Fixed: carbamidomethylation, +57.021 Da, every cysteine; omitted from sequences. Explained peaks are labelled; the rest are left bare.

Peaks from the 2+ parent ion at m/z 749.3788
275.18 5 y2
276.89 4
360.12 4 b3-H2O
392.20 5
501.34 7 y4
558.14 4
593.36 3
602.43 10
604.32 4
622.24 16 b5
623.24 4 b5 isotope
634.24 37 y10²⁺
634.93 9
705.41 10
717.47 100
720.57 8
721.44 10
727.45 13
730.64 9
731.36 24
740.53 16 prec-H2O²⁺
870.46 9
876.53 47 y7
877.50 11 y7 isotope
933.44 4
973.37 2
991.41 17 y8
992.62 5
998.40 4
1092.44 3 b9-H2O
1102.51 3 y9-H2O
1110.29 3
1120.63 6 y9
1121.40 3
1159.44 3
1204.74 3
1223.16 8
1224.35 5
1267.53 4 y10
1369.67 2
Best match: TEM[Oxidation]EN[Deamidated]EFVLIKK
Posterior probability: 0.98
Other candidates: none
Modifications: oxidation on M3 and deamidation on N5 | Chemical formula: C66H108N14O23S | Monoisotopic mass: 1496.7432 Da | Intensity explained: 41% | Cleavages seen: 6 of 11 | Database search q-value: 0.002 | Species: Homo sapiens | Precursor neutral mass: 1496.743 Da

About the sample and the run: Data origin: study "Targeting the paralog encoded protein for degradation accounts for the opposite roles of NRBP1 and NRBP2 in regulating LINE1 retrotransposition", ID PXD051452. Biological source: Homo sapiens. The sample: strain: MCF-7; material: cells; extract: immunoprecipitate, in-gel trypsin digest. Proteins were proteolysed with trypsin. Fragment m/z values are accurate only to about 0.5.